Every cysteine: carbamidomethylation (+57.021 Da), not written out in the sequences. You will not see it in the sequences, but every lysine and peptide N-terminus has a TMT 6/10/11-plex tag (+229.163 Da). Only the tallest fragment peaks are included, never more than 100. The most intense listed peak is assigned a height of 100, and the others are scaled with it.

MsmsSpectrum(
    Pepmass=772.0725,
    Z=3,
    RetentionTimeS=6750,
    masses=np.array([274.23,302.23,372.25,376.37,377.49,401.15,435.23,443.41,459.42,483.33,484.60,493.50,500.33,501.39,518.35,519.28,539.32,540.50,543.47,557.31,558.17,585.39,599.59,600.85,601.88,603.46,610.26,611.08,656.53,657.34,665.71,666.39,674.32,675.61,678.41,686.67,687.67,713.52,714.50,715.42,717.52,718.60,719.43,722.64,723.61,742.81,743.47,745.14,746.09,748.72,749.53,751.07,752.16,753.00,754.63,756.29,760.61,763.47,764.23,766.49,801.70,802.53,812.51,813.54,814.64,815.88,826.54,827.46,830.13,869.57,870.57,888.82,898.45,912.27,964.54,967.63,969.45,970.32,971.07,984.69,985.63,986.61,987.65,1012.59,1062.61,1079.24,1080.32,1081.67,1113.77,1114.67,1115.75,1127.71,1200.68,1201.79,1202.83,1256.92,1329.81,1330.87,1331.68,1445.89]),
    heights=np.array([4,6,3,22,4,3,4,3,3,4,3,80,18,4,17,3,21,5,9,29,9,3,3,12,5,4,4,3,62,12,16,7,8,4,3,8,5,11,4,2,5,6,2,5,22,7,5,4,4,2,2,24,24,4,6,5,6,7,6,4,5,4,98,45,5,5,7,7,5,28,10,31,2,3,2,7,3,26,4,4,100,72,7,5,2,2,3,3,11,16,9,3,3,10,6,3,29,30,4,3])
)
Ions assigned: y1 376.37; y2 539.32; y3 686.67; y6 985.63; y6(2+) 493.50; y7 1114.67; y8 1201.79; y10 1445.89; y10(2+) 723.61; y13(2+) 830.13; b4 585.39; b5 656.53; b6 713.52; b7 812.51; b8 869.57; b10 1113.77; b11 1200.68; b11(2+) 600.85; b12 1329.81; b12(2+) 665.71; b16(2+) 888.82; b17(2+) 970.32; y6-H2O 967.63; y1 isotope 377.49; y2 isotope 540.50; b5 isotope 657.34; y3 isotope 687.67; b6 isotope 714.50; b7 isotope 813.54; y6 isotope 986.61; y7 isotope 1115.75; y8 isotope 1202.83
Top hit: AVNAAGVGPFSEPSDFYK
P(correct): 0.99
Mods: only the fixed ones
Formula: C101[13C]8H162N22[15N]2O31
Calculated monoisotopic mass: 2313.2047 Da
Cleavages seen: 11 of 17
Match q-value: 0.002
From protein: Titin (Ttn, A2ASS6)
Species: Mus musculus
Specificity: one end was not made by the enzyme

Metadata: Sample: Mus musculus. Recorded for this sample: strain: Diversity Outbred; material: heart; mixed in run: 10 mice of ages 6, 12 and 18 months, both sexes. Peptides were produced with trypsin as the protease. Spectra from Orbitrap Fusion, fragmentation method CID. The fragment scans are low resolution (about ±0.5 m/z).